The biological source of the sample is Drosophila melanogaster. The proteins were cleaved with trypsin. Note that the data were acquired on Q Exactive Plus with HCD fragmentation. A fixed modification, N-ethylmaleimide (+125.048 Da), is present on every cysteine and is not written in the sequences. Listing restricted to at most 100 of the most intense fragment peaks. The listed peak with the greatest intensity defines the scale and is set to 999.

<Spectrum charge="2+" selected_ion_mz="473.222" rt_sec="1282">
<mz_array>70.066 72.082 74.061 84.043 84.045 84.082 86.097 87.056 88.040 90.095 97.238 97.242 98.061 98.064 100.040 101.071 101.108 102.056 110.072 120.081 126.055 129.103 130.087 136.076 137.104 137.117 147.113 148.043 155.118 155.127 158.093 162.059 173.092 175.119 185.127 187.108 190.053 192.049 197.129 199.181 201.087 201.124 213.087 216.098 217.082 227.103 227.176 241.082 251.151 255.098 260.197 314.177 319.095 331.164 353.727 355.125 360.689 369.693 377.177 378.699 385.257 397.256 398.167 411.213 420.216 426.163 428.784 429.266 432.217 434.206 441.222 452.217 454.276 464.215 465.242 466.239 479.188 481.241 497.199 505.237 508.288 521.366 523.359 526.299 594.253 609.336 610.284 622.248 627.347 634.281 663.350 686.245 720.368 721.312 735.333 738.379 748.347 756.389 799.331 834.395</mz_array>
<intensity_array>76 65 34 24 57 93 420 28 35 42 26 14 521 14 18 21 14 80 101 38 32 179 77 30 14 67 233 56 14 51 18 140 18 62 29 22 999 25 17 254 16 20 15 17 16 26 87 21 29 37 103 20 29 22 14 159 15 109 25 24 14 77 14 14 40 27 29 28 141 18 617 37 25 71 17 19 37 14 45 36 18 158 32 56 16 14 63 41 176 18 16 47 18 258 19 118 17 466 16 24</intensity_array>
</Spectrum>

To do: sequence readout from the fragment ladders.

The precursor appears at m/z 473.222 with charge 2+; its neutral mass is 944.429 Da.

Stepping through the y ions from the C-terminus, beginning from water plus a proton (19.018):
y1 147.113: +128.095 = K
y2 260.197: +113.084 = L/I
y3 397.256: +137.059 = H
y4 526.299: +129.043 = E
y5 627.347: +101.048 = T
y6 756.389: +129.042 = E
Going from the last y ion to the whole peptide (MH+): 189.05 = M(+15.99) with the terminal +42.01

Stepping through the b ions from the N-terminus, beginning from a proton (1.007):
b1 190.053: +189.046 = M(+15.99) with the terminal +42.01
b2 319.095: +129.042 = E
b 686.245: +367.150 = an unassigned stretch
b 799.331: +113.086 = L/I
MH+ less water exceeds the last b ion by 128.10, corresponding to K

Answer: the peptide is [Acetyl]-M[Oxidation]ETEHLK, with calculated mass 944.427 Da. Note that the steps do not separate L from I.

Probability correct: 99%
Ions assigned:
imm(T)	74.06
imm(E-18)	84.05
imm(K-17)	84.08
imm(L/I)	86.10
imm(K)	101.11
imm(E)	102.06
imm(H)	110.07
y1-18	129.10
y1-17	130.09
y1	147.11
a1	162.06
b1	190.05
HL internal	251.15
b2-64	255.10
y2	260.20
y5(2+)	314.18
b2	319.10
y6-18(2+)	369.69
y6(2+)	378.70
y3	397.26
precursor-64(2+)	441.22
precursor-18(2+)	464.22
TEHL internal	481.24
ETEH internal	497.20
y4-18	508.29
y4	526.30
y5-18	609.34
b5-64	622.25
y5	627.35
b5	686.25
b6-64	735.33
y6-18	738.38
y6	756.39
b6	799.33